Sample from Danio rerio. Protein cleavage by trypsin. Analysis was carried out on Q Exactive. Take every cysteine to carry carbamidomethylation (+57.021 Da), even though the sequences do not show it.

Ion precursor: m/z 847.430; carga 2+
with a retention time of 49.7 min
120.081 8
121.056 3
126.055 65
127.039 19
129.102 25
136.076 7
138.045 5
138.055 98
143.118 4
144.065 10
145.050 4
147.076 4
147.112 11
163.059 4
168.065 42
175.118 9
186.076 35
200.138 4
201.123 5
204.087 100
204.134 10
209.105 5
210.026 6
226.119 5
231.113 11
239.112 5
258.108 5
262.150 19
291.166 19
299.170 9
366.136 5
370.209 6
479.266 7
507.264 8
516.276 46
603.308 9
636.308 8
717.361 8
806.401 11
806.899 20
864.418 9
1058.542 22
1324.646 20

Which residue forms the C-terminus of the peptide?
It is lysine (K).

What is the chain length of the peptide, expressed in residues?
Number of residues: 17.

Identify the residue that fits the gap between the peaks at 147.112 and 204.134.
gap=57.022; residue=glycine (G); residue mass=57.021

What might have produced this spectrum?
VAQAHEDIINSPGASGK (confidence 0.99)

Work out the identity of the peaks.
129.102 = y1-H2O+, 143.118 = a2+, 147.112 = y1+, 204.134 = y2+, 226.119 = internal PGA, 291.166 = y3+, 299.170 = b3+, 370.209 = b4+, 507.264 = b5+, 516.276 = y6+, 603.308 = y7+, 636.308 = b6+, 864.418 = b8+, 1058.542 = y11+, 1324.646 = y13+

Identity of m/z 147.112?
m/z 147.112 represents y1+, namely the last residue (K), charge 1+.

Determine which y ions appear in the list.
y1, y2, y3, y6, y7, y11 and y13.